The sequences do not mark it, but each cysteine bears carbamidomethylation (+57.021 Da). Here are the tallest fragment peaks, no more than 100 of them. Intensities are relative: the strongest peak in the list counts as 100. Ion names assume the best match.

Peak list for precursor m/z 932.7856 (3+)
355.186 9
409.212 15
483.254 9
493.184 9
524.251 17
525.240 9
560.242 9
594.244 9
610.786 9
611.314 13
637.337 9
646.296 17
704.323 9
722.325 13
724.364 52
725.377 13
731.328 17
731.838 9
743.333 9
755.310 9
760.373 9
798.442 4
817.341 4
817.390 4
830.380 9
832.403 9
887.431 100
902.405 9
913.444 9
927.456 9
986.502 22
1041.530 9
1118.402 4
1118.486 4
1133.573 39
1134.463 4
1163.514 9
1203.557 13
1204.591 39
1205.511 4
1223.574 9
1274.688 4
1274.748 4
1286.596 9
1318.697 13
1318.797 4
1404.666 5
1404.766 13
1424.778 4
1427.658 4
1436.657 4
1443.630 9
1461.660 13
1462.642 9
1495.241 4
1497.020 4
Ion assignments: 409.212 y3 | 524.251 y4 | 637.337 y5 | 724.364 y6 | 887.431 y7 | 986.502 y8 | 1133.573 y9 | 1204.591 y10 | 760.373 b7 | 1163.514 b12 | 1223.574 y25-NH3²⁺ | 830.380 b8-NH3 | 1461.660 b16-H2O | 1462.642 b16-NH3
Best match: WFAGNLASGGMAGATSLAFVYSLDYAR
Match confidence: fairly high
Mods: none | Calculated monoisotopic mass: 2795.3377 Da | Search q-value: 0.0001 | Residues the ladder does not order: W1-A7, S8-A12, G13-L17, Y25-R27

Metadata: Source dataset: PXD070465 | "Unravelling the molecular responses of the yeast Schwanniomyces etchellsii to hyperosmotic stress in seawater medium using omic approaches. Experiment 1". Experimental condition: organism: Schwanniomyces etchellsii; strain: CECT 11406; material: yeast cells. Proteins were proteolysed with trypsin. MS instrument: TripleTOF 6600+.